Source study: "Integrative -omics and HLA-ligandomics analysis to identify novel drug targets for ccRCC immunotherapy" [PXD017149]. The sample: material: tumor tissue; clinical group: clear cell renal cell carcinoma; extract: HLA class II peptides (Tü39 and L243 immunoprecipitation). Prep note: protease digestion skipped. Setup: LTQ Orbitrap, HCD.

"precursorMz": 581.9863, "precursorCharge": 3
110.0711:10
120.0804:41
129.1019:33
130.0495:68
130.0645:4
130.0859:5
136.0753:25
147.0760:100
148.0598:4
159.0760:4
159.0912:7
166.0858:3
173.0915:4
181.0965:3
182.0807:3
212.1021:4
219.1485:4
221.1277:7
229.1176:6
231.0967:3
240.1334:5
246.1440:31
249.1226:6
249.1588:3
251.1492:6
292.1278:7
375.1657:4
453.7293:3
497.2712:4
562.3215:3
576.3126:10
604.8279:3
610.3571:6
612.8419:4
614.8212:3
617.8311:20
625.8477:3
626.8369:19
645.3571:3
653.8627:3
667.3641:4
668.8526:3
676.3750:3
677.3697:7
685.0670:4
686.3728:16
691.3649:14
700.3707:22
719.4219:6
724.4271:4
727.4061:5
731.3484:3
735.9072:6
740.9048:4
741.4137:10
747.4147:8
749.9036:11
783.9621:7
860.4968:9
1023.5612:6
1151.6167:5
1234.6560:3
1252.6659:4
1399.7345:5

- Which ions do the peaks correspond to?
  imm(H) (110.0711); imm(F) (120.0804); y1-NH3+ (130.0495); imm(Y) (136.0753); y1+ (147.0760); int(TF-CO) (221.1277); y2-NH3+ (229.1176); b2+ (240.1334); y2+ (246.1440); int(TF) (249.1226); int(IH) (251.1492); int(YQ) (292.1278); b4+ (497.2712); b9++ (576.3126); b5+ (610.3571); b10-H2O++ (617.8311); b10++ (626.8369); b11-H2O++ (691.3649); b11++ (700.3707); a6+ (719.4219); b12-H2O++ (740.9048); b6+ (747.4147); b12++ (749.9036); b7+ (860.4968); b8+ (1023.5612); b9+ (1151.6167); b10-H2O+ (1234.6560); b10+ (1252.6659); b11+ (1399.7345)

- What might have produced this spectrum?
  1. (-17.03)-QKKEIHLYQTFVVQ | 99%

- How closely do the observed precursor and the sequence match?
  The m/z calculates to 581.9858, so the error is +0.9 ppm.

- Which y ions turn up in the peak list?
  y1 and y2.